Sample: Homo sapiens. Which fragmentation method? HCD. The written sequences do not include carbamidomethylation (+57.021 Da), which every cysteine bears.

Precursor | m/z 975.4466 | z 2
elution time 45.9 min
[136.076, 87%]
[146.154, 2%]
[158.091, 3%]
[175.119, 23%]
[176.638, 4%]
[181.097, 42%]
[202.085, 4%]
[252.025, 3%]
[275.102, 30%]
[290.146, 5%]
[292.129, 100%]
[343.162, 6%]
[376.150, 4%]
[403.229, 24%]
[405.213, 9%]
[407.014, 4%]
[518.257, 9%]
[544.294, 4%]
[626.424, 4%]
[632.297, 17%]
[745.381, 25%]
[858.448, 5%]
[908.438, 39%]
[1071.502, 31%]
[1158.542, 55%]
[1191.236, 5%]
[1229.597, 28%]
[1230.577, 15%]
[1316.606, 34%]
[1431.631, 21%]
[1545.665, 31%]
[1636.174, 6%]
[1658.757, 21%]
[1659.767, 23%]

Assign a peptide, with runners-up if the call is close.
YQLNDSASYYLNDLDR
Chance of being right: 99%

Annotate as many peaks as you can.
{"136.076": "imm(Y)", "158.091": "y_1-NH3", "175.119": "y_1", "275.102": "b_2-NH3", "290.146": "y_2", "292.129": "b_2", "343.162": "int. LND", "403.229": "y_3", "405.213": "b_3", "518.257": "y_4", "632.297": "y_5", "745.381": "y_6", "908.438": "y_7", "1071.502": "y_8", "1158.542": "y_9", "1316.606": "y_11", "1431.631": "y_12", "1545.665": "y_13", "1658.757": "y_14", "1659.767": "y_14+i"}

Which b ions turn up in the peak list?
b2 and b3.

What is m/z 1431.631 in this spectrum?
mz=1431.631; ion=y_12; description=the last 12 residues (DSASYYLNDLDR), charge 1+